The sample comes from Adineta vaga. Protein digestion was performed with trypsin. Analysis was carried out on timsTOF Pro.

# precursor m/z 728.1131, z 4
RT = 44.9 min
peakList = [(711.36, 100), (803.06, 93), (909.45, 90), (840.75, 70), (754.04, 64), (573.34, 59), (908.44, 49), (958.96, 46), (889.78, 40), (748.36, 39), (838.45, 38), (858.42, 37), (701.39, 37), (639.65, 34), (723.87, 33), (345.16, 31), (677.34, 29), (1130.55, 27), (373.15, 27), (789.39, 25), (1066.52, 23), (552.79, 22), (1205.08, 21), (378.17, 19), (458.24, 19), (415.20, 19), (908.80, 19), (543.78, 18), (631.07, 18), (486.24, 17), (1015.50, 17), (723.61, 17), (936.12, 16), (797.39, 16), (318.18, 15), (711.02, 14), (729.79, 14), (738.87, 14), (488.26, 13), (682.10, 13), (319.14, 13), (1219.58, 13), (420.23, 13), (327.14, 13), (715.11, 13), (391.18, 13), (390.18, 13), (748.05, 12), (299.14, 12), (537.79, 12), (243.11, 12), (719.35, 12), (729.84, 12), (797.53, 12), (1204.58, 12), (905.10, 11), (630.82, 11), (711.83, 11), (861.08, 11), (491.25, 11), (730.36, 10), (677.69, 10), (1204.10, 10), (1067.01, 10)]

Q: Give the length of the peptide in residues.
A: The peptide has 25 residues.

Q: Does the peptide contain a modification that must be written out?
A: No modifications to list.

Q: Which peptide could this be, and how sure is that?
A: ANGFLFETITTHTEKDEHHQTSPIR - 99%

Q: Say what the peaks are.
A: 243.11 is b3, 318.18 is int GFL, 373.15 is b4-NH3, 378.17 is int FET, 390.18 is b4, 486.24 is b5-NH3, 488.26 is y8++, 491.25 is int LFET, 543.78 is y9-H2O++, 552.79 is y9++, 573.34 is y5, 639.65 is y16+++, 677.34 is y17+++, 701.39 is y6, 711.02 is y18+++, 723.61 is precursor-H2O++++, 723.87 is precursor-H2O++++ isotope, 738.87 is y12++, 754.04 is y19+++, 789.39 is y13++, 803.06 is y20+++, 838.45 is y7, 840.75 is y21+++, 889.78 is y22+++, 908.44 is y15++, 958.96 is y16++, 1015.50 is y17++, 1130.55 is y19++, 1204.10 is y20++, 1219.58 is y10